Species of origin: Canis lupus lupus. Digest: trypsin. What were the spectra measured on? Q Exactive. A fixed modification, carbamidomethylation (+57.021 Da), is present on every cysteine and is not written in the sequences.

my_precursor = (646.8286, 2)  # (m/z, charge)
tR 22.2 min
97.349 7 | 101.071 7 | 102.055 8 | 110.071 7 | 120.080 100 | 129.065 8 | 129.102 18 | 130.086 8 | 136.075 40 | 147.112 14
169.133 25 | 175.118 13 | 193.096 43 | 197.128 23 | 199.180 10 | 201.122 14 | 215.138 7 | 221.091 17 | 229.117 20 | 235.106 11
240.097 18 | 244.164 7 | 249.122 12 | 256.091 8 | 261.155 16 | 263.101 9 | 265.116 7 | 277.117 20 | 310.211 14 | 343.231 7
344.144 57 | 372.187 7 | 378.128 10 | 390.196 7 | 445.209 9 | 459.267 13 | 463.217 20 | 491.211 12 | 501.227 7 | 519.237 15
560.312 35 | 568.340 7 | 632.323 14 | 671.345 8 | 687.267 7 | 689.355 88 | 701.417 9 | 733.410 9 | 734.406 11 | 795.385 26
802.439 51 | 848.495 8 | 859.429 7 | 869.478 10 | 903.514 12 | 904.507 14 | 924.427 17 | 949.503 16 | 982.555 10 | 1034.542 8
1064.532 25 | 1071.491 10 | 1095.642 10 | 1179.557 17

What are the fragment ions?
102.055 -> immonium E | 120.080 -> immonium F | 175.118 -> y1 | 201.122 -> a2 | 229.117 -> b2 | 235.106 -> int. DF-28 | 263.101 -> int. DF | 344.144 -> b3 | 378.128 -> int. DDF | 459.267 -> y4 | 463.217 -> a4 | 491.211 -> b4 | 560.312 -> y5 | 671.345 -> y6-18 | 689.355 -> y6 | 802.439 -> y7 | 949.503 -> y8 | 1064.532 -> y9 | 1179.557 -> y10

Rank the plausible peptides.
* LDDFIETGNIR (prob. 99%)